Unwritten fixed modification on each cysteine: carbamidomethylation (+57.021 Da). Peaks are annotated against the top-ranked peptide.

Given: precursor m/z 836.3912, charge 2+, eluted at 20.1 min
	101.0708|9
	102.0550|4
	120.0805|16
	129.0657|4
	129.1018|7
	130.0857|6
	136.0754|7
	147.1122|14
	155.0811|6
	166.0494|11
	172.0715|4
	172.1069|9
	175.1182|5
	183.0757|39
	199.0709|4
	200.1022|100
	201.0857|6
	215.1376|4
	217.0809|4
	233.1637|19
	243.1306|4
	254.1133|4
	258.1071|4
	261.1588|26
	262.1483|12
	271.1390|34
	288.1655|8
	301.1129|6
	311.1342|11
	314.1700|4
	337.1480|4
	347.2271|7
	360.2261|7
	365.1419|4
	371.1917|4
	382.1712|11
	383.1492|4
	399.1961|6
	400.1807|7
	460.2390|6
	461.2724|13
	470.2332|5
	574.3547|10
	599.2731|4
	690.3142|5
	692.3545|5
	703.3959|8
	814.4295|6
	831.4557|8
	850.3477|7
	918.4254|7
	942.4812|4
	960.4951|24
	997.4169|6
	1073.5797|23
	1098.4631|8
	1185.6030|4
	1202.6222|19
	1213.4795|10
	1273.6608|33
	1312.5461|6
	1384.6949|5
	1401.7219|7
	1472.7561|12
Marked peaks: {"175.1182": "y1", "262.1483": "y2", "690.3142": "y7", "850.3477": "y8", "997.4169": "y9", "1098.4631": "y10", "1213.4795": "y11", "1312.5461": "y12", "261.1588": "b2", "360.2261": "b3", "337.1480": "y7-NH3++", "233.1637": "a2", "120.0805": "immonium F"}
Leading candidate: LFVVDTFCGANADSR
Certainty: 99%
Modifications: only the fixed ones
Theoretical neutral mass: 1670.7723 Da
Bond coverage: 9 of 14
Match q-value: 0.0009
Measured neutral mass: 1670.768 Da
Stretches of unproven order: L1-F2, G9-D13

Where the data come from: Cleavage enzyme: trypsin. For these measurements the instrument was Q Exactive HF and fragmentation was done by HCD.